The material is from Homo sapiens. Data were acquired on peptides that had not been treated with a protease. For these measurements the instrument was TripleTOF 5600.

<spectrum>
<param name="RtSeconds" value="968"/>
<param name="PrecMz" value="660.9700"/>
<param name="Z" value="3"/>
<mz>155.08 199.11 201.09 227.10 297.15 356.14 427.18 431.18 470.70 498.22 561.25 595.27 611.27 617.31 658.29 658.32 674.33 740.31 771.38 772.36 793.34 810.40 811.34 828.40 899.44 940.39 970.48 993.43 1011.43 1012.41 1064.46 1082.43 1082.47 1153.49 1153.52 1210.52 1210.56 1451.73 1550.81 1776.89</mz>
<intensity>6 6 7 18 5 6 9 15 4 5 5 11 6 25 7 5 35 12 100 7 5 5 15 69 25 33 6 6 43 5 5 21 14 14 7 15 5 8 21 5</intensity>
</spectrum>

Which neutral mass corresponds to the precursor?
With 1.00728 as the proton mass, (m/z − 1.00728) × 3 = 1979.888 Da.

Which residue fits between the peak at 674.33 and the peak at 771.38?
They sit 97.05 apart, and that matches proline (P) (residue mass 97.05).

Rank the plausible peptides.
SPEPEAEAEAAAGPGPCERL (confidence 0.98)

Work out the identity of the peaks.
int. GP (155.08), int. PE-CO (199.11), int. EA (201.09), int. PE (227.10), int. AAGP (297.15), int. EPEA (427.18), int. PEAEA (498.22), b6 (611.27), y5 (617.31), y6 (674.33), b7 (740.31), y7 (771.38), b8-H2O (793.34), y8-H2O (810.40), b8 (811.34), y8 (828.40), y9 (899.44), b9 (940.39), y10 (970.48), b10-H2O (993.43), b10 (1011.43), b11-H2O (1064.46), b11 (1082.47), b12 (1153.49), y12-NH3 (1153.52), b13 (1210.52)

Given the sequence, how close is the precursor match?
The theoretical m/z is 660.9704, which gives an error of -0.7 ppm.

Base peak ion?
What appears at m/z 771.38 is y7, namely the last 7 residues (PGPCERL), charge 1+.

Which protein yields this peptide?
Sequestosome-1 (SQSTM1, Q13501), residues 28 to 47.